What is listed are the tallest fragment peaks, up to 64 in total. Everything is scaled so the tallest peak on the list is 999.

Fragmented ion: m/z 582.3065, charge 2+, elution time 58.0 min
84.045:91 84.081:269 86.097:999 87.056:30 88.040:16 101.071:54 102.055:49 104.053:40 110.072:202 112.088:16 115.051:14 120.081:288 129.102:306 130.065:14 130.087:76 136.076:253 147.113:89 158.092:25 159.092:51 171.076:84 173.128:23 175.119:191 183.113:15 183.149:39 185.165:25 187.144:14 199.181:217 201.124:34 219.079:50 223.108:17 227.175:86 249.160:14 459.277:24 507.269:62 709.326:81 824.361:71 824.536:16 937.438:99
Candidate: ILLDSDFNAR
Confidence: very high, 99%
Alternative assignments: n/a
Modified residues: none | Elemental formula: C51H82N14O17 | Mass error: +0.2 ppm | Intensity explained: 54% | Bonds covered: 5 of 9 | Neutral mass: 1162.598 Da | Stretches of unproven order: S5-D6, F7-A9
Peak labels:
84.045 91 ?
84.081 269 ?
86.097 999 Imm-L/I
87.056 30 Imm-N
88.040 16 Imm-D
101.071 54 ?
102.055 49 ?
104.053 40 ?
110.072 202 ?
112.088 16 Imm-R-NH3
115.051 14 ?
120.081 288 Imm-F
129.102 306 ?
130.065 14 ?
130.087 76 ?
136.076 253 ?
147.113 89 ?
158.092 25 y1-NH3
159.092 51 ?
171.076 84 ?
173.128 23 ?
175.119 191 y1
183.113 15 ?
183.149 39 ?
185.165 25 ?
187.144 14 ?
199.181 217 a2
201.124 34 ?
219.079 50 ?
223.108 17 ?
227.175 86 b2
249.160 14 ?
459.277 24 ?
507.269 62 y4
709.326 81 y6
824.361 71 y7
824.536 16 ?
937.438 99 y8

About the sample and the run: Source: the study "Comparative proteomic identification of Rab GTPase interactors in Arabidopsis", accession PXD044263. Source organism: Arabidopsis thaliana. Experimental condition: strain: Col-0; material: roots; treatment: naphthyl acetic acid; dose: 5 µM; time: 3 days after treatment (17 days growth); medium: 0.3x Murashige and Skoog, 1% sucrose, liquid; extract: anti-GFP co-immunoprecipitation of crosslinked microsomes. The protein sample was treated with trypsin for digestion. For these measurements the instrument was Q Exactive.